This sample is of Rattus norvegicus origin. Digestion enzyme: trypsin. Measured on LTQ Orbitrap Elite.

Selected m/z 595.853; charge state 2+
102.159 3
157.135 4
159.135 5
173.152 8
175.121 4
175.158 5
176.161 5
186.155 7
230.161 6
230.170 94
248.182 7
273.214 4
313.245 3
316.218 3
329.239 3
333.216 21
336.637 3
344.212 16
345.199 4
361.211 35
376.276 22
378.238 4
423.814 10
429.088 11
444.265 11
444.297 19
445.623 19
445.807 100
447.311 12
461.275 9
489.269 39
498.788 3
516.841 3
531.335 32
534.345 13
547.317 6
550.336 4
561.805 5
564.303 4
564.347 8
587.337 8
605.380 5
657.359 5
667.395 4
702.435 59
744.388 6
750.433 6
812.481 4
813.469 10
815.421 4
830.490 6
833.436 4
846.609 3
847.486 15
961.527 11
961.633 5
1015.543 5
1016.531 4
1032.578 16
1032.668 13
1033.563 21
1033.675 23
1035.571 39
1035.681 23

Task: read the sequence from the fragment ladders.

For the precursor at m/z 595.853 in charge state 2+, the neutral mass is 1189.691 Da.

From the C-terminus, the y series, with water plus one proton (19.018) as its origin:
y1 376.276: +357.258 = K(+229.16)
y2 447.311: +71.035 = A
y3 534.345: +87.034 = S
y4 605.380: +71.035 = A
y5 702.435: +97.055 = P
y6 830.490: +128.055 = Q
Spacing between the final y ion and MH+: 360.21 = M with the terminal +229.16

b series | from N-terminus | start H+ (1.007):
b1 361.211: +360.204 = M with the terminal +229.16
b2 489.269: +128.058 = Q
b4 657.359: +168.090 = a gap, perhaps A + P
b5 744.388: +87.029 = S
b6 815.421: +71.033 = A
From the final b ion to the full peptide (MH+, water subtracted): 357.27 = K(+229.16)

The matching sequence is (tmt)-MQPASAK(tmt), which has a calculated mass of 1189.689 Da.

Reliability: 99%
Fragment ions: 230.170 = whole tag, 702.435 = y(5), 489.269 = b(2), 361.211 = b(1), 376.276 = y(1), 333.216 = a(1), 534.345 = y(3), 447.311 = y(2), 813.469 = y(6)-NH3, 461.275 = a(2), 587.337 = precursor-NH3^2, 744.388 = b(5), 830.490 = y(6), 657.359 = b(4), 605.380 = y(4), 815.421 = b(6), 812.481 = y(6)-H2O